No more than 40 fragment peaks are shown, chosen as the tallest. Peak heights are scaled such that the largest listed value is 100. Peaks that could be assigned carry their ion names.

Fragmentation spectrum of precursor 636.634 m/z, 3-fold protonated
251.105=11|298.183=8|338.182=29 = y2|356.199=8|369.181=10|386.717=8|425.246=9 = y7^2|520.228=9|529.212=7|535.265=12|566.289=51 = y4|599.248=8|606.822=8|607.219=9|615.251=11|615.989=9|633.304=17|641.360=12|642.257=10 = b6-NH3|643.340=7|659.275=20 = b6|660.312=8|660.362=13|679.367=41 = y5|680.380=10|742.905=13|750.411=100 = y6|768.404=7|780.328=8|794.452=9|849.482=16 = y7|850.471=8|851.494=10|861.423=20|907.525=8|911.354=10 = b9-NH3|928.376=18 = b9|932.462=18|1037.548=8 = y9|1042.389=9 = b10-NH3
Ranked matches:
1) IGENMNPDGMVALLDYR | 0.99
Molecular formula: C81H130N22O27S2
Species: Homo sapiens
Peptide ends: one end was not made by the enzyme

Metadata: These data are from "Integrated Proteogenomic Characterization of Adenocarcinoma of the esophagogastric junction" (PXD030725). Species of origin: Homo sapiens. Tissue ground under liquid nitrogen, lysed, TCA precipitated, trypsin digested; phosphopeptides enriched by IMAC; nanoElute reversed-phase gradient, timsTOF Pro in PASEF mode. Sample details: material: esophagogastric junction tissue. Cleaved with trypsin.